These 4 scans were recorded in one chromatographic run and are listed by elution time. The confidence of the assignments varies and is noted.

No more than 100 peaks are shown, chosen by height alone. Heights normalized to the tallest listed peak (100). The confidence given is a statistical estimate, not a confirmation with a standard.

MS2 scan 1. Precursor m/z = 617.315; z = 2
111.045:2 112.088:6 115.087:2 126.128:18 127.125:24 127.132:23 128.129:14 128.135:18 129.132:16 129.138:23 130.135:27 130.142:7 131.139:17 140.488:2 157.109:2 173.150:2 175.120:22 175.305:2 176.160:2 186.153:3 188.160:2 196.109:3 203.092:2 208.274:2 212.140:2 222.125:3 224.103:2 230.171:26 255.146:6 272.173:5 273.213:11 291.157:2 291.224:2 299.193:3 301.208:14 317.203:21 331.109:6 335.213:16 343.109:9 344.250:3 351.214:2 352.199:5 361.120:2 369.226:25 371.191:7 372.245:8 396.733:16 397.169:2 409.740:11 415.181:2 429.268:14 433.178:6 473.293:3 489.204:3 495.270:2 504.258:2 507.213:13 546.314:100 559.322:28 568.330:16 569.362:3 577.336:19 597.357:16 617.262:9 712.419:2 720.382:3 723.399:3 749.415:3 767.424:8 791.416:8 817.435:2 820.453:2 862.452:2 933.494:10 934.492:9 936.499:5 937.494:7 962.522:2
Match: (+229.16)-AAGPATS(+79.97)PPR - probable, 95%
Calculated mass: 1232.6117 Da
Protein's organism: Mus musculus
Precursor neutral mass: 1232.615 Da
Peak assignments:
immonium R-NH3: 112.09
reporter: 126.13
reporter: 127.13
reporter: 127.13
reporter: 128.13
reporter: 128.14
reporter: 129.13
reporter: 129.14
reporter: 130.14
reporter: 130.14
reporter: 131.14
y1-H2O: 157.11
y1: 175.12
intact tag: 230.17
y2-NH3: 255.15
y2: 272.17
a1: 273.21
b1: 301.21
a2: 344.25
y3-H2O: 351.21
y3-NH3: 352.20
y3: 369.23
b2: 372.25
b3: 429.27
precursor-H3PO4++: 568.33
a5: 569.36
b5: 597.36
b7-H3PO4: 767.42

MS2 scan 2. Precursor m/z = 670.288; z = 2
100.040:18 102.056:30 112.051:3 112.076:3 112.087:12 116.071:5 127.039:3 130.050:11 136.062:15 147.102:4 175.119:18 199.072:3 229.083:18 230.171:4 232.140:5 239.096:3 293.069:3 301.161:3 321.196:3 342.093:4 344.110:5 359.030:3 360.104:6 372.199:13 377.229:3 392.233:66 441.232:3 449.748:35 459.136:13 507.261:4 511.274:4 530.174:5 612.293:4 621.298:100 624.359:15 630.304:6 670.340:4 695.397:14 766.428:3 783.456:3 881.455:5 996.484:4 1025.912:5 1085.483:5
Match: (+42.01)-GEDDAALRAS(+79.97)GR - confident, 99%
Calculated mass: 1338.5565 Da
Protein's organism: Mus musculus
Precursor neutral mass: 1338.561 Da
Peak assignments:
b1: 100.04
immonium E: 102.06
immonium R-NH3: 112.09
y1: 175.12
b2: 229.08
y2: 232.14
y3-H3PO4: 301.16
y6-H3PO4++: 321.20
int(EDD-H2O): 342.09
b3: 344.11
int(EDD): 360.10
y4-H3PO4: 372.20
y8-H3PO4++: 392.23
y9-H3PO4++: 449.75
b4: 459.14
y10-H3PO4++: 507.26
b5: 530.17
precursor-H3PO4++: 621.30
y8-H3PO4: 783.46

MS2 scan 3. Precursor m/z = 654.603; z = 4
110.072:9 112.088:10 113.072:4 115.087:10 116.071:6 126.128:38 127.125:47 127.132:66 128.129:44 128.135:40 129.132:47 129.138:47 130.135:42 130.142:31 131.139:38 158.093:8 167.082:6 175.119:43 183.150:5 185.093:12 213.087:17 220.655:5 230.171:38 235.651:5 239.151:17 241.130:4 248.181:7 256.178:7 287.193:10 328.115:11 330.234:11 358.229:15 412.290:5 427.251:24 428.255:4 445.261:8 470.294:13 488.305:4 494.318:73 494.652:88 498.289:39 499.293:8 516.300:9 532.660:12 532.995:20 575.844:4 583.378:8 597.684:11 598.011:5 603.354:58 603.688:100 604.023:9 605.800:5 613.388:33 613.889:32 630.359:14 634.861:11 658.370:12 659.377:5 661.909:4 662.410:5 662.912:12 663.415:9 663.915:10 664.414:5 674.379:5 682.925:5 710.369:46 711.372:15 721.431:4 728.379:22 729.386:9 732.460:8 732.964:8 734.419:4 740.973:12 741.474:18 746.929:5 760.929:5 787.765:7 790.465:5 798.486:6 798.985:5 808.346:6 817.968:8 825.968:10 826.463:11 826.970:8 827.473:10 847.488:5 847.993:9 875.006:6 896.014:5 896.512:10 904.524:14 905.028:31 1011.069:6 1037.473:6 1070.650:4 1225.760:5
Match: (+229.16)-GAS(+79.97)APDPDDVRPLK(+229.16)PC(+57.02)LLR - confident, 99%
Calculated mass: 2614.3708 Da
Protein's organism: Mus musculus
Precursor neutral mass: 2614.383 Da
Peak assignments:
immonium R-NH3: 112.09
reporter: 126.13
reporter: 127.13
reporter: 127.13
reporter: 128.13
reporter: 128.14
reporter: 129.13
reporter: 129.14
reporter: 130.14
reporter: 130.14
reporter: 131.14
y1-NH3: 158.09
y1: 175.12
intact tag: 230.17
b1: 287.19
int(DPD): 328.12
a2: 330.23
b2: 358.23
b3-H3PO4: 427.25
b3-H3PO4 isotope: 428.26
y10+++: 494.32
y10+++ isotope: 494.65
b4-H3PO4: 498.29
b4-H3PO4 isotope: 499.29
y11+++: 532.66
y11+++ isotope: 533.00
y13+++: 603.35
y13+++ isotope: 603.69
y13+++ 2nd isotope: 604.02
y8++: 613.39
y8++ isotope: 613.89
y5: 658.37
y5 isotope: 659.38
y9-NH3++: 682.93
b6-H3PO4: 710.37
b6-H3PO4 isotope: 711.37
y10-NH3++: 732.46
y10-NH3++ isotope: 732.96
y10++: 740.97
y10++ isotope: 741.47
y11++: 798.49
y11++ isotope: 798.99
b6: 808.35
y12-NH3++: 847.49
y12-NH3++ isotope: 847.99
y13-NH3++: 896.01
y13-NH3++ isotope: 896.51
y13++: 904.52
b9-H3PO4: 1037.47
y8: 1225.76

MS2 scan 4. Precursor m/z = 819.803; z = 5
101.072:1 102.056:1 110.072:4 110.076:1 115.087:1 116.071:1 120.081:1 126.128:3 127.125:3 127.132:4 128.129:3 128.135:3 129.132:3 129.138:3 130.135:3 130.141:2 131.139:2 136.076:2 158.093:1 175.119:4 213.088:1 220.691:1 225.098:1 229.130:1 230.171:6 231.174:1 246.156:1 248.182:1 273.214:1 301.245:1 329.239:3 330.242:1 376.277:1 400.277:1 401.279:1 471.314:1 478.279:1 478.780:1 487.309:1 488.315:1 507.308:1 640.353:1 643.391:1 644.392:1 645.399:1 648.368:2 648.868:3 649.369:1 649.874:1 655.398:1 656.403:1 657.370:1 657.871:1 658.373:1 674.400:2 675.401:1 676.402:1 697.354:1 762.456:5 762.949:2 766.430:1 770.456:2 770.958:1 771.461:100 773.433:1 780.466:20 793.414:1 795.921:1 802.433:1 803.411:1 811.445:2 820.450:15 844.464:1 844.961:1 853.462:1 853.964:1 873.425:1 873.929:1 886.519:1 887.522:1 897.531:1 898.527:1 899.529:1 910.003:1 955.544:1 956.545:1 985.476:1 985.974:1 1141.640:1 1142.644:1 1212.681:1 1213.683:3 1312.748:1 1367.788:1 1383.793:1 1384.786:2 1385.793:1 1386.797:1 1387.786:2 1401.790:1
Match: (+229.16)-ATSLK(+229.16)S(+79.97)SEAAGSSSLISHC(+57.02)SSDPADRLS(+79.97)PFLAAR - unlikely, 10% / (+229.16)-ATSLK(+229.16)SS(+79.97)EAAGSSSLISHC(+57.02)SSDPADRLS(+79.97)PFLAAR - unlikely, 10% / (+229.16)-ATS(+79.97)LK(+229.16)SSEAAGSSSLISHC(+57.02)SSDPADRLS(+79.97)PFLAAR - unlikely, 10% / (+229.16)-AT(+79.97)SLK(+229.16)SSEAAGSSSLISHC(+57.02)SSDPADRLS(+79.97)PFLAAR - unlikely, 10%
Precursor neutral mass: 4093.979 Da
Peak assignments, assuming the first:
immonium E: 102.06
immonium H: 110.07
immonium F: 120.08
reporter: 126.13
reporter: 127.13
reporter: 127.13
reporter: 128.13
reporter: 128.14
reporter: 129.13
reporter: 129.14
reporter: 130.14
reporter: 130.14
reporter: 131.14
y1-NH3: 158.09
y1: 175.12
y2-NH3: 229.13
intact tag: 230.17
intact tag isotope: 231.17
y2: 246.16
a1: 273.21
b5-H2O++: 471.31
y12-H3PO4++: 648.37
y6-NH3: 657.37
y6: 674.40
y6 isotope: 675.40
y6 2nd isotope: 676.40
y12++: 697.35
b7: 1213.68
b10-H3PO4: 1386.80

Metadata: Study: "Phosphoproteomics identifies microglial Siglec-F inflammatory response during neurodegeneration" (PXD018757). Organism: Mus musculus. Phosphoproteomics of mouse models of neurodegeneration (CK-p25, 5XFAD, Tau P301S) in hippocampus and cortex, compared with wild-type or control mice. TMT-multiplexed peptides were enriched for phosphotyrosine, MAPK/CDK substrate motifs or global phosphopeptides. Experimental condition: method: TMT labelled, phosphopeptide enrichment, LC-MS/MS. Peptides were produced with trypsin as the protease. Fragmentation: HCD.